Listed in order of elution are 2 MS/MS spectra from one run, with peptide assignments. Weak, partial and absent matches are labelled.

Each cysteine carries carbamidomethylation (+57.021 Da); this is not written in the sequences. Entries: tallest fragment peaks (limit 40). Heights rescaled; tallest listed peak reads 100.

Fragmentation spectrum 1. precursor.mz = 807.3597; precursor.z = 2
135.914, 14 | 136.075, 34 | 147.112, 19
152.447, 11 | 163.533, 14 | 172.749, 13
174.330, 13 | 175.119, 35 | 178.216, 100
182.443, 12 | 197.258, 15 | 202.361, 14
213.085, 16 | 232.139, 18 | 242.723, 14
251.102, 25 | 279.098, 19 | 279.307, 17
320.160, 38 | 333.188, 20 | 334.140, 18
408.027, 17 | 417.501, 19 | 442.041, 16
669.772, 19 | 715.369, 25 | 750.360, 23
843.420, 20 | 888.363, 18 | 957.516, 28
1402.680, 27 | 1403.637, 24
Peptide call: unassigned

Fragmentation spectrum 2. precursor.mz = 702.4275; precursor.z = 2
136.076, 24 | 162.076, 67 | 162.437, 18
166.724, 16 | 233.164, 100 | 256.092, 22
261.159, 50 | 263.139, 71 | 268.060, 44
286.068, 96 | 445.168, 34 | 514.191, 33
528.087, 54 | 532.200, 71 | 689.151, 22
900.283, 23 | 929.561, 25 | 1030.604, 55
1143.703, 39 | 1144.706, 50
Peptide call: unidentified

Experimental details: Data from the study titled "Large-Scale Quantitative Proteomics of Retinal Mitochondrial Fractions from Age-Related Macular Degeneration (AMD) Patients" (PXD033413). organism=Homo sapiens. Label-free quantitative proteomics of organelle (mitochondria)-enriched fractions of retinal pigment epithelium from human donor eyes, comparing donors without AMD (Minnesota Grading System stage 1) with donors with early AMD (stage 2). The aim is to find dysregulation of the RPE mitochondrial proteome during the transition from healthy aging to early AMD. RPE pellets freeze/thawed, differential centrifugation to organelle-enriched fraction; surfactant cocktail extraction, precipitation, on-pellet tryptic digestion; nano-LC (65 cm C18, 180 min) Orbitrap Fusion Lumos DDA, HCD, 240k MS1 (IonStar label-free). Recorded for this sample: material: retinal pigment epithelium, organelle-enriched fraction; clinical group: no AMD (Minnesota Grading System stage 1). Protein digestion was performed with trypsin. These spectra were measured on Orbitrap Fusion Lumos.